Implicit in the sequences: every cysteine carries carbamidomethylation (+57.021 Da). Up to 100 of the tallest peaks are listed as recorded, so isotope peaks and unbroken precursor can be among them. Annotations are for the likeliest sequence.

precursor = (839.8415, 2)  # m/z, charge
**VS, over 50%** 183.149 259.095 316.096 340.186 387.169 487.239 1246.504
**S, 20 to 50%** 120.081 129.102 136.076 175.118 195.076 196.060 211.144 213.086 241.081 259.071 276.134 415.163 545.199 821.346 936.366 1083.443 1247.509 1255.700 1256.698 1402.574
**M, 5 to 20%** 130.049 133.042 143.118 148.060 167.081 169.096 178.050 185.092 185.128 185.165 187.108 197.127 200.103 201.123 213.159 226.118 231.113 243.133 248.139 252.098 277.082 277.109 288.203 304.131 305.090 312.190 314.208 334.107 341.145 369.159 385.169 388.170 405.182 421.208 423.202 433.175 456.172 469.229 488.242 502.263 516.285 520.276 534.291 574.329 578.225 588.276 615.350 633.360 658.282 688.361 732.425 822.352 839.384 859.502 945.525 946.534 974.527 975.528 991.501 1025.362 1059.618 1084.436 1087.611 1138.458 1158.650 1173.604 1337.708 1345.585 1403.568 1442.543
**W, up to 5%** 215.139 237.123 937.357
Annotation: nothing assigned
Candidates, best first: no confident match
Measured neutral mass: 1677.668 Da

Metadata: Sample from Phormidium sp. OSCR. Recorded for this sample: material: cell pellet; treatment: 13C-bicarbonate (2% 13C); setting: stirred photobioreactor, 16:8 h light:dark. Proteins were proteolysed with trypsin. MS/MS on Q Exactive, fragmentation by HCD.